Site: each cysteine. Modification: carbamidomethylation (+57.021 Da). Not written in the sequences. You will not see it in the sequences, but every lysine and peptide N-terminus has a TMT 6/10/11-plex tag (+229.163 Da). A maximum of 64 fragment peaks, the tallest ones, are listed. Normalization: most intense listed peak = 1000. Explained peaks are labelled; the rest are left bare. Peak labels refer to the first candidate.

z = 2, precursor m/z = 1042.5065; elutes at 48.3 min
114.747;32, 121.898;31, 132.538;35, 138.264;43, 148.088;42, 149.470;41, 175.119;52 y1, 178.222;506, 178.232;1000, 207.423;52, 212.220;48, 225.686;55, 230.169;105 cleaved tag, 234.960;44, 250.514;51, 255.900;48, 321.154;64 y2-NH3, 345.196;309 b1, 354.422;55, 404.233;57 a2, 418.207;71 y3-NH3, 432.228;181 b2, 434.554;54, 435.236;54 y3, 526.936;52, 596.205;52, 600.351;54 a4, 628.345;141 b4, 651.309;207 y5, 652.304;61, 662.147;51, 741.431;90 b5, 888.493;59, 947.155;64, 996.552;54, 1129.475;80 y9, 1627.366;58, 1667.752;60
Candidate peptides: {"DSPVLVDSFEDSEPYR": "99%"}
PTMs: only the fixed ones; Elemental formula: C89[13C]4H139N20[15N]O33; Calculated monoisotopic mass: 2082.9949 Da; Mass error: +1.7 ppm; Matched intensity: 36%; Bond coverage: 8 of 15; Source protein: Histidine-rich glycoprotein (Hrg, Q99PS8); Precursor neutral mass: 2082.998 Da

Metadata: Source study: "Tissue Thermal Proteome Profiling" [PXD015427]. The sample was prepared from Rattus norvegicus. Cleavage enzyme: trypsin. The peptide ions were fragmented by HCD; the mass spectrometer was Q Exactive.